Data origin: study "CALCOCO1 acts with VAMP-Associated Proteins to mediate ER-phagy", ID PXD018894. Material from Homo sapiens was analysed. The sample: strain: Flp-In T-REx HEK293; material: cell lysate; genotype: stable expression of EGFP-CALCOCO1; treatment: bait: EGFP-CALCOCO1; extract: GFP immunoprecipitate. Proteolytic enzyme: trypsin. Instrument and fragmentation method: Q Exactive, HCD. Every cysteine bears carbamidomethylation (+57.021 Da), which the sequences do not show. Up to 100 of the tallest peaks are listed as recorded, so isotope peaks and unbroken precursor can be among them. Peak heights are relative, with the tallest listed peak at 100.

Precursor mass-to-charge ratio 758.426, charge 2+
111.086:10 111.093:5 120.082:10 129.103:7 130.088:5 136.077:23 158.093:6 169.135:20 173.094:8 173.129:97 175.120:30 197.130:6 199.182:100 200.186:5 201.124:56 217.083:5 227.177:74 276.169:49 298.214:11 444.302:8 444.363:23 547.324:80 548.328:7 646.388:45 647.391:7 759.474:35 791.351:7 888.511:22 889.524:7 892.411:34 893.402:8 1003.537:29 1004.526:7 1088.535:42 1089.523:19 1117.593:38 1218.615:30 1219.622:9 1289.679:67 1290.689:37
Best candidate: ILATNS[+27.9949]ELVGTLTR
Match probability: 90%
Close rivals: nothing close
Modifications: formylation on S6
Chemical formula: C65H114N18O23
Share of listed intensity explained: 57%
Bond coverage: 9 of 13
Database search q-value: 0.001
From protein: Transcription initiation factor TFIID subunit 4 (TAF4, O00268)
Position in protein: 852-865
Precursor neutral mass: 1514.837 Da
Order not fixed by the main ion series: E7-L8, G10-L12
Peak annotations: 158.093 y1-NH3, 173.094 int AT, 175.120 y1, 199.182 a2, 200.186 a2 isotope, 227.177 b2, 276.169 y2, 298.214 b3, 547.324 y5, 548.328 y5 isotope, 646.388 y6, 647.391 y6 isotope, 888.511 y8, 1003.537 y9, 1117.593 y10, 1289.679 y12, 1290.689 y12 isotope